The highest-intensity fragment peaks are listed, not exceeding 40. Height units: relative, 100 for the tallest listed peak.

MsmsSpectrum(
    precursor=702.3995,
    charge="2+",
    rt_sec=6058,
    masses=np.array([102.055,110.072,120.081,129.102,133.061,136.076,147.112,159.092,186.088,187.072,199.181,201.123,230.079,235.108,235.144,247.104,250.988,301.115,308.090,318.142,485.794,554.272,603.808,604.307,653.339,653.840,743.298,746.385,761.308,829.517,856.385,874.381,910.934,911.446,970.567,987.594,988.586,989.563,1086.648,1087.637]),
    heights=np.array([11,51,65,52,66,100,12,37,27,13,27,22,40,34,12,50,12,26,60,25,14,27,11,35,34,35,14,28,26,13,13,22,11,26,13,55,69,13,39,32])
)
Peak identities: 133.061 (y1), 247.104 (y2), 318.142 (y3), 829.517 (b7), 987.594 (b9), 1086.648 (b10), 230.079 (y2-17), 301.115 (y3-17), 970.567 (b9-17), 120.081 (immonium F)
Sequence: KVFLDLLSAVANN
Match probability: 0.90
Modifications: none
Elemental formula: C64H106N16O19
Calculated mass: 1402.7820 Da
Mass error: +1.7 ppm
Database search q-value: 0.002
Precursor neutral mass: 1402.784 Da
Cleavage: one end was not made by the enzyme

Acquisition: Sample details: organism: Ixodes scapularis; material: saliva. The peptides result from digestion with trypsin. The mass spectrometer used for acquisition was Q Exactive.